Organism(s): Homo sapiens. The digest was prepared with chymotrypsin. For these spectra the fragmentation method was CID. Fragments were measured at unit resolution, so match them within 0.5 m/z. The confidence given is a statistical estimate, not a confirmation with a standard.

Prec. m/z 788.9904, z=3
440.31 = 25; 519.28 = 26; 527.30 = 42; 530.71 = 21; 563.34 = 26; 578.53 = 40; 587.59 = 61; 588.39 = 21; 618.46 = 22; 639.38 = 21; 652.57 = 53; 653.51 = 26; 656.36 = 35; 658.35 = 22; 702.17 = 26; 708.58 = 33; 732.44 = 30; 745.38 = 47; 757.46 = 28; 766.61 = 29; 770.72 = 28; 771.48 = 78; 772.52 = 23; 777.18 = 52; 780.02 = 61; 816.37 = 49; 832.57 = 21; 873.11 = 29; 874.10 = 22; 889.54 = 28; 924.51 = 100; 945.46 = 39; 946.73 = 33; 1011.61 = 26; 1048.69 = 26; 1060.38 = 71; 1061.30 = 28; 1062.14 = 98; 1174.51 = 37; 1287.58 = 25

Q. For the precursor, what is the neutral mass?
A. 2363.949 Da, which is the difference m/z − 1.00728 multiplied by 3.

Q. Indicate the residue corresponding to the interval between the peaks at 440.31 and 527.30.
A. The separation is 86.99, consistent with serine (S) at residue mass 87.03.

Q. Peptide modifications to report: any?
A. Yes. Mods: carbamidomethylation on C8 and carbamidomethylation on C14.

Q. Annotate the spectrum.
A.
m/z 440.31: y4
m/z 527.30: y5
m/z 656.36: y6
m/z 816.37: y7
m/z 945.46: y8
m/z 1060.38: y9
m/z 587.59: y10^2+
m/z 832.57: y14^2+
m/z 889.54: y15^2+
m/z 946.73: y16^2+
m/z 1011.61: y17^2+
m/z 1062.14: y18^2+
m/z 1048.69: b18^2+
m/z 639.38: y6-17
m/z 1174.51: b10-18
m/z 1287.58: b11-18
m/z 708.58: y18^3+ or y12^2+
m/z 1061.30: y9 13C

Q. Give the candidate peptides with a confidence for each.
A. ELTEDNSC(cam)KDIDEC(cam)ESGIHN 0.99

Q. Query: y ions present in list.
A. y4, y5, y6, y7, y8, y9, y10, y14, y15, y16, y17 and y18.

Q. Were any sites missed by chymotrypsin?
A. Yes, 1: after L2.

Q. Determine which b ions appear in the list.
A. b18.

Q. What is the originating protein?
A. Fibulin-1 (FBLN1, P23142), residues 253 to 272.